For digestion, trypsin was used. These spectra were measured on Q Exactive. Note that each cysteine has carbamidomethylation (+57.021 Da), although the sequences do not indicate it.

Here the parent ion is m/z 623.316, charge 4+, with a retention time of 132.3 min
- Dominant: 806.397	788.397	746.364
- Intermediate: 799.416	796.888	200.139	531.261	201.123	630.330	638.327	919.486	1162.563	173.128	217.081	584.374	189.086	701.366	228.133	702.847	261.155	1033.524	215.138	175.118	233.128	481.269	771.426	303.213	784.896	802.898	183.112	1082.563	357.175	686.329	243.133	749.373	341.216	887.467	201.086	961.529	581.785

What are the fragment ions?
303.213: y2; 749.373: y6; 806.397: y7; 919.486: y8; 1033.524: y9; 1162.563: y10; 581.785: y10++; 638.327: y11++; 702.847: y12++; 746.364: y13++; 796.888: y14++; 799.416: b7; 771.426: a7; 173.128: int VT-CO; 183.112: int VT-H2O; 189.086: int TS; 200.139: int NL-CO; 201.086: int AE; 201.123: int VT; 215.138: int EI-CO; 217.081: int SE; 228.133: int NL; 243.133: int EI; 357.175: int IEN

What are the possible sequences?
* LKDEIAEVTSEIENLGSTEERK [0.90]

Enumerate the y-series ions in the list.
y2, y6, y7, y8, y9, y10, y11, y12, y13 and y14.

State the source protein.
Cytohesin 1a (CYTH1, A0A671YRR8), residues 39 to 60.